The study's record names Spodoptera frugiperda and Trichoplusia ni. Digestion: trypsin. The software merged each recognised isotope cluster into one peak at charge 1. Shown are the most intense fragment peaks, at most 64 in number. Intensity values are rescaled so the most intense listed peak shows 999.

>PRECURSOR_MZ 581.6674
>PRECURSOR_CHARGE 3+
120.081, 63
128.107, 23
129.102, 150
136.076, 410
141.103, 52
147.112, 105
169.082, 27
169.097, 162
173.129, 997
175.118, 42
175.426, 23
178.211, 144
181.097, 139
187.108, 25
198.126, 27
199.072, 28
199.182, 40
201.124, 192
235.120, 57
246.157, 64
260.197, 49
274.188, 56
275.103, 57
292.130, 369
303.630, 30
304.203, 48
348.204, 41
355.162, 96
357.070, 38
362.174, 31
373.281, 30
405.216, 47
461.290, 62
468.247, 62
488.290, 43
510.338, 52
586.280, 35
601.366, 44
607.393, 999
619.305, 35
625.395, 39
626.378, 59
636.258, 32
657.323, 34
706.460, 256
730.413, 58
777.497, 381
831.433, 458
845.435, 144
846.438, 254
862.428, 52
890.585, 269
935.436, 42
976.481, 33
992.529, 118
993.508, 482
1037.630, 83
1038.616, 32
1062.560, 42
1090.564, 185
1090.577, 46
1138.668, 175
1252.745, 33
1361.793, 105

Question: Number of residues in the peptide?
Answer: Number of residues: 15.

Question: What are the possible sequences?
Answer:
* SIYQLTM(+15.99)LAVPHLLK 99%

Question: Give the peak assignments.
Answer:
mz,ion
129.102,y1-H2O
136.076,immonium Y
147.112,y1
173.129,a2
201.124,b2
235.120,PH internal
260.197,y2
292.130,YQ internal
304.203,y5^2
348.204,PHL internal
362.174,LTM(+15.99) internal
373.281,y3
405.216,IYQ internal
461.290,PHLL internal
510.338,y4
607.393,y5
626.378,y11^2
706.460,y6
777.497,y7
890.585,y8
1037.630,y9
1138.668,y10
1361.793,y12-H2O

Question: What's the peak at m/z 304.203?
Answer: m/z 304.203 represents y5^2, namely the last 5 residues (PHLLK), charge 2+.